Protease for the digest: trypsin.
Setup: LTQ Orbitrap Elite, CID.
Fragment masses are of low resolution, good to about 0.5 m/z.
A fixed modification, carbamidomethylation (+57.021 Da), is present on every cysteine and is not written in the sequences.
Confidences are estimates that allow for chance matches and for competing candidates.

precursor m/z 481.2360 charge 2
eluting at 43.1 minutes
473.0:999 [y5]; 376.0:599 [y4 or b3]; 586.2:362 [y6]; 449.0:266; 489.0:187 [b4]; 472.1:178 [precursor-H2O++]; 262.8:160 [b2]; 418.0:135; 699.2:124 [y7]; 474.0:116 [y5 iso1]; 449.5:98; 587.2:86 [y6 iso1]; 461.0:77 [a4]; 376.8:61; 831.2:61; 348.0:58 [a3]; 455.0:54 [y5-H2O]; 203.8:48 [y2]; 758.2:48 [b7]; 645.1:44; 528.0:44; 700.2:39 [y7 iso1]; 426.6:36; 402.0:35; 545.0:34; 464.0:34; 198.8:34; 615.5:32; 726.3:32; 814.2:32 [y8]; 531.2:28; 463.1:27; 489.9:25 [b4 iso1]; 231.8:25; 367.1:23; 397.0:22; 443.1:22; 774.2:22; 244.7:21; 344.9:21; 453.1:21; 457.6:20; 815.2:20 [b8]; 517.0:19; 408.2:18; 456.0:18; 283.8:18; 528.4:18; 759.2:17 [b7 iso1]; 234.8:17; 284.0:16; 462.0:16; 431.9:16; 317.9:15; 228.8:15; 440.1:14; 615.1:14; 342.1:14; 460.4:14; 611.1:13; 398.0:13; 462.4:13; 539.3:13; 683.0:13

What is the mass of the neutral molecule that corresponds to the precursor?
With 1.00728 as the proton mass, (m/z − 1.00728) × 2 = 960.457 Da.

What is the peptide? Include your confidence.
M(ox)DIIPGDGK (confidence 0.99)

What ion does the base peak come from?
The ion observed at m/z 473.0 is y5. It represents the last 5 residues (PGDGK), charge 1+.